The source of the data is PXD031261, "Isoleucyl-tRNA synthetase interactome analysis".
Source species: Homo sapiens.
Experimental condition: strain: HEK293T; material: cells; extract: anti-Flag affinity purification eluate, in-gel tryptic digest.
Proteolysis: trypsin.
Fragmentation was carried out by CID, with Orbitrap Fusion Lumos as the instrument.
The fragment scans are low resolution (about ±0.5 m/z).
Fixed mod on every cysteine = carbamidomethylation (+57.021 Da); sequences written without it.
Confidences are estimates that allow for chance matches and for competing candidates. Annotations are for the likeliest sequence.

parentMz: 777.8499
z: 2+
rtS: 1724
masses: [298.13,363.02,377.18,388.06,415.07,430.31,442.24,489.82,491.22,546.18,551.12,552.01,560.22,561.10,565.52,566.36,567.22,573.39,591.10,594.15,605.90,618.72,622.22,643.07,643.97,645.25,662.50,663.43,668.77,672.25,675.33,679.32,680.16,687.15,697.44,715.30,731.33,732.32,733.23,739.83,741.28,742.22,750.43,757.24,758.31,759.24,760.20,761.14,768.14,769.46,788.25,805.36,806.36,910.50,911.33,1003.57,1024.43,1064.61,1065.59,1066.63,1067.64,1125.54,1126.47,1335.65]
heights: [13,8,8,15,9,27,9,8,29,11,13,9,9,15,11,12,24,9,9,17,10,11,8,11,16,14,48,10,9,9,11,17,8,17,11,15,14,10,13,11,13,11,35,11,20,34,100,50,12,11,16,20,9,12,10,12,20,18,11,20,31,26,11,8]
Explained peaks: y4 = 430.31; y6 +NT = 645.25; y7 +C = 805.36; y10 +STA = 1064.61; b4 = 491.22; b6 +ST = 679.32; b7 +A = 750.43; b8 +C = 910.50; b9 +N = 1024.43; b10 +T = 1125.54; b12 +PL = 1335.65; b5-H2O = 560.22; b6 isotope = 680.16; y7 isotope = 806.36; y10 isotope = 1065.59; b10 isotope = 1126.47
Top hit: VM(+15.99)PFSTACNTPLSN (confident)
Modifications: oxidation on M2
Formula: C65H103N17O23S2
Mass error: -0.1 ppm
Explained intensity: 26%
Bonds covered: 7 of 13
Termini: one end was not made by the enzyme